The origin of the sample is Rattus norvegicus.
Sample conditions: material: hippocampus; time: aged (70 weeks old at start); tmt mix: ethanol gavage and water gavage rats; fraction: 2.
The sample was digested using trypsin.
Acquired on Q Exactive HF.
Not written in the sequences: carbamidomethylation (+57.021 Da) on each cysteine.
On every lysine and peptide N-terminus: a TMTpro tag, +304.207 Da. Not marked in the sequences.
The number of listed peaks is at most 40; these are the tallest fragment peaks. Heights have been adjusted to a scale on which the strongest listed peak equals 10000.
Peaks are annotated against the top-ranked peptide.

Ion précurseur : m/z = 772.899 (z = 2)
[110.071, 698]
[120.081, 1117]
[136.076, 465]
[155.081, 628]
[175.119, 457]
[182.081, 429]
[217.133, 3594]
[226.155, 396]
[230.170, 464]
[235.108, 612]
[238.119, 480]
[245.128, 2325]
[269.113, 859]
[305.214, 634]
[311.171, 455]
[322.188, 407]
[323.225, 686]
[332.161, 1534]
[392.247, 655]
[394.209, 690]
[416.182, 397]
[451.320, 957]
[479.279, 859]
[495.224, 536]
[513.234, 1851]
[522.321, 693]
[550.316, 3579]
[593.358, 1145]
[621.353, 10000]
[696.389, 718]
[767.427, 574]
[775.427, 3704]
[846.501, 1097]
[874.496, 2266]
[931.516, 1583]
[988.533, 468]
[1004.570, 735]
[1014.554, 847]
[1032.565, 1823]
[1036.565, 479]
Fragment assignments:
| m/z | ion |
|---|---|
| 182.081 | y1 |
| 269.113 | y2 |
| 416.182 | y3 |
| 513.234 | y4 |
| 392.247 | b1 |
| 479.279 | b2 |
| 550.316 | b3 |
| 621.353 | b4 |
| 775.427 | b6 |
| 874.496 | b7 |
| 931.516 | b8 |
| 1032.565 | b9 |
| 495.224 | y4-H2O |
| 1014.554 | b9-H2O |
| 522.321 | a3 |
| 593.358 | a4 |
| 846.501 | a7 |
| 1004.570 | a9 |
| 155.081 | PG internal |
| 217.133 | PF-CO internal |
| 235.108 | FS internal |
| 245.128 | PF internal |
| 311.171 | PGVG internal |
| 332.161 | PFS internal |
| 120.081 | imm. F |
| 136.076 | imm. Y |
| 305.214 | cleaved tag |
Best match: SSAAPGVGTPFSY (confident, 99%)
Elemental formula: C64[13C]7H106N14[15N]2O22
Intensity explained: 86%
Bonds covered: 11 of 12
Taxon: Rattus norvegicus
Observed mass: 1543.783 Da
Termini: one end was not made by the enzyme
Order taken from the database: P5-G6